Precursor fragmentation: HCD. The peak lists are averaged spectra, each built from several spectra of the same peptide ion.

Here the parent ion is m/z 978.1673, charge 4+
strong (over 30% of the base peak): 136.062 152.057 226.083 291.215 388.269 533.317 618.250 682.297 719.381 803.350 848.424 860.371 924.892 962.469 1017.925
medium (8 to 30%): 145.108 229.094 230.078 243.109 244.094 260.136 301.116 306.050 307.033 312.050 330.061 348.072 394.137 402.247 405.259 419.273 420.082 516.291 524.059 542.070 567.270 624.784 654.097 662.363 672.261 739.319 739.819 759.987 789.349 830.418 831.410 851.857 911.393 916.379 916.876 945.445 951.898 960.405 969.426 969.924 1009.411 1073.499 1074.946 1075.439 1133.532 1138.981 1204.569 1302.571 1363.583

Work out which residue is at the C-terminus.
Lysine [K].

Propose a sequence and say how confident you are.
1. (+144.10)-DQDDQK(+144.10)DDDNQNEADNQNEADNQNEGENQK(+144.10): 0.99

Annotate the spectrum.
145.108	cleaved tag
230.078	internal-DN
243.109	internal-NQ
244.094	internal-QD
260.136	b1
291.215	y1
301.116	internal-ADN
402.247	y2-NH3
419.273	y2
516.291	y3-NH3
533.317	y3
567.270	b7²⁺
618.250	b4
624.784	b8²⁺
662.363	y4
682.297	b9²⁺
719.381	y5
739.319	b10²⁺
739.819	b10²⁺ 13C
803.350	b11²⁺
830.418	y6-H2O
831.410	y6-H2O 13C
848.424	y6
851.857	b12-NH3²⁺
860.371	b12²⁺
916.379	b13-NH3²⁺
916.876	b13-NH3²⁺ 13C
924.892	b13²⁺
945.445	y7-NH3
951.898	b14-NH3²⁺
960.405	b14²⁺
962.469	y7
1009.411	b15-NH3²⁺
1017.925	b15²⁺
1073.499	y8-NH3
1074.946	b16²⁺
1075.439	b16²⁺ 13C
1133.532	b7
1138.981	b17²⁺
1204.569	y9
1302.571	y10-NH3
1363.583	b9